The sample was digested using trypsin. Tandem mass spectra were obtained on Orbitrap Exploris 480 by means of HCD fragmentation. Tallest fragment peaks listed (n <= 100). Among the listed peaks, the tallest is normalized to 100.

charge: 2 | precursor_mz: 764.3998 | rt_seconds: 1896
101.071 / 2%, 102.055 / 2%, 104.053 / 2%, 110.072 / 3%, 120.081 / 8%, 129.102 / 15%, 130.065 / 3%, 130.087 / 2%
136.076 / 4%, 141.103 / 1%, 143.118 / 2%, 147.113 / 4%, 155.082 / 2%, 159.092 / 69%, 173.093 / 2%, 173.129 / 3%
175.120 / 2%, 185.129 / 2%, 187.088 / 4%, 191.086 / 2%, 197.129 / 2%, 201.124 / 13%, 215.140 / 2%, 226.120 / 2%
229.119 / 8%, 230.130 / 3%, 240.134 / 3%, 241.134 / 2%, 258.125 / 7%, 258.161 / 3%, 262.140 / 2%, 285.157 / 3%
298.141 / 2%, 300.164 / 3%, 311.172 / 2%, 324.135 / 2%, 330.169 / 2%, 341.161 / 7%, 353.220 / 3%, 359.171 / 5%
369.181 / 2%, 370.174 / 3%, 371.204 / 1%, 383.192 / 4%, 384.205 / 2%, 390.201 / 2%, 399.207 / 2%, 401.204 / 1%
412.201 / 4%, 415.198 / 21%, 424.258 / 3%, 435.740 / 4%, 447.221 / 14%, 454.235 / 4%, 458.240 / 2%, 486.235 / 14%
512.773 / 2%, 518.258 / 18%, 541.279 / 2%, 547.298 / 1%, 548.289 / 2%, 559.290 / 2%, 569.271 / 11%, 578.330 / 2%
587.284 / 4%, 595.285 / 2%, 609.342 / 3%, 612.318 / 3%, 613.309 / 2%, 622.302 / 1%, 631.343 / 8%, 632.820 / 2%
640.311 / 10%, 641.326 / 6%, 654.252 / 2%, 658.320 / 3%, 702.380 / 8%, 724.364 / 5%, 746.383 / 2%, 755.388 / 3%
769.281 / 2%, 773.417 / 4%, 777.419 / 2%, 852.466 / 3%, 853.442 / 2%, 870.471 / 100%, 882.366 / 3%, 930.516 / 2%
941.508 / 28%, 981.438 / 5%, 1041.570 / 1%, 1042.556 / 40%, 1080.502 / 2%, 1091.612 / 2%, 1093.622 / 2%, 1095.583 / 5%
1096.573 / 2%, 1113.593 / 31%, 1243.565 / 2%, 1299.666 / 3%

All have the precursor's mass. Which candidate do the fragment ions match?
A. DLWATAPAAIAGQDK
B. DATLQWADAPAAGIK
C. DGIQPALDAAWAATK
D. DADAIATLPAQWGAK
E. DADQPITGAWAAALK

(A)
Tally of matched b and y ions: 19 for A, 2 for B, 1 for C, 5 for D and 1 for E.

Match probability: 0.99
Assignments:
| m/z | ion |
|---|---|
| 870.471 | y9+ |
| 159.092 | immonium W |
| 1042.556 | y11+ |
| 1113.593 | y12+ |
| 941.508 | y10+ |
| 415.198 | b3+ |
| 518.258 | y5+ |
| 129.102 | y1-H2O+ |
| 447.221 | y4+ |
| 486.235 | b4+ |
| 201.124 | a2+ |
| 569.271 | b5-H2O+ |
| 640.311 | b6-H2O+ |
| 631.343 | y6+ |
| 229.119 | b2+ |
| 702.380 | y7+ |
| 341.161 | WAT-H2O internal |
| 258.125 | WA internal |
| 1095.583 | y12-H2O+ |
| 359.171 | WAT internal |
| 773.417 | y8+ |
| 587.284 | b5+ |
| 435.740 | y9++ |
| 147.113 | y1+ |
| 658.320 | b6+ |
| 230.130 | WA-CO internal |
| 755.388 | p-H2O++ |
| 240.134 | APA internal |
| 353.220 | PAAI internal |
| 1299.666 | y13+ |
| 852.466 | y9-H2O+ |
| 424.258 | PAAIA internal |
| 853.442 | y9-NH3+ |
| 262.140 | y2+ |
| 173.093 | AT internal |
| 390.201 | y3+ |
| 1096.573 | y12-NH3+ |
| 548.289 | y12-H2O++ |
| 101.071 | immonium Q |
| 559.290 | a5+ |
| 130.087 | y1-NH3+ |
| 311.172 | APAA internal |
| 185.129 | AI internal |
| 512.773 | y11-H2O++ |
| 458.240 | a4+ |
| 155.082 | AT-H2O internal |